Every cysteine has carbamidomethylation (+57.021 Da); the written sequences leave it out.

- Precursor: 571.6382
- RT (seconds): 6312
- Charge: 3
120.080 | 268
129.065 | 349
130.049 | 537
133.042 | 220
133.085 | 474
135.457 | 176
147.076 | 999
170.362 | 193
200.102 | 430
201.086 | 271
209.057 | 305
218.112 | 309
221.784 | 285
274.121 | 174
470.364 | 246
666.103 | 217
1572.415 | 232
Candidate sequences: {"GAALNAVQIAECLIAAQ": "high, 90%"}
Error: +0.0 ppm
Share of listed intensity explained: 58%
Cleavages seen: 4 of 16
From protein: Aspartate-semialdehyde dehydrogenase (asd, A0A0K2G9M1)
Protein positions: 325-341
Protein's organism: Nitrospira moscoviensis
Matched peaks:
ion	m/z
b2	129.07
y1-NH3	130.05
immonium C(cam)	133.04
y1	147.08
b3	200.10
y2-NH3	201.09
y2	218.11
int(CL)	274.12

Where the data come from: The sample material stems from Nitrospira moscoviensis. The peptides result from digestion with trypsin. The mass spectrometer was Q Exactive.